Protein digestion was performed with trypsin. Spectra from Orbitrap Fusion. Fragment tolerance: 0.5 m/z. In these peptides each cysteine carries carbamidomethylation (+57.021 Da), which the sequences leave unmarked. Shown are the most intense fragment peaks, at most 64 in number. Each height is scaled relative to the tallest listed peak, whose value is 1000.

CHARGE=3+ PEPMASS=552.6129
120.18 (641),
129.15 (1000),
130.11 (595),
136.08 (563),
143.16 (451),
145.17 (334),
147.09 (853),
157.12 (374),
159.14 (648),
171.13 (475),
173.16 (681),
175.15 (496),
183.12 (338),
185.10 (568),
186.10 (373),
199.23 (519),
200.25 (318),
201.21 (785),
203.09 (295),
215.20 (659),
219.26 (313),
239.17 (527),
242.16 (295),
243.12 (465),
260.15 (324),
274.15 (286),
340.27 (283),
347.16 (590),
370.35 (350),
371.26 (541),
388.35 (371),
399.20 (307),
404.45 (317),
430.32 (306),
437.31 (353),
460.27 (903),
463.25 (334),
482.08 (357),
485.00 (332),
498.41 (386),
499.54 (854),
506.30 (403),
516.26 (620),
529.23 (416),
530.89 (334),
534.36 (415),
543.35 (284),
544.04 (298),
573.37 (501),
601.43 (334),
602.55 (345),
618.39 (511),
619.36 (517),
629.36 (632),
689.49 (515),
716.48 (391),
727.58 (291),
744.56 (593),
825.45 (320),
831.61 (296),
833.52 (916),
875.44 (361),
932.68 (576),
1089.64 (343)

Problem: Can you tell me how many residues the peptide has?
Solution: It contains 14 residues.

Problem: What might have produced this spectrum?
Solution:
  NTTHIEESDLQQLK 0.99

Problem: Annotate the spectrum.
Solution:
mz,ion
147.09,y1
629.36,y5
516.26,y4
744.56,y6
388.35,y3
1089.64,y9
260.15,y2
825.45,b7
831.61,y7
242.16,y2-H2O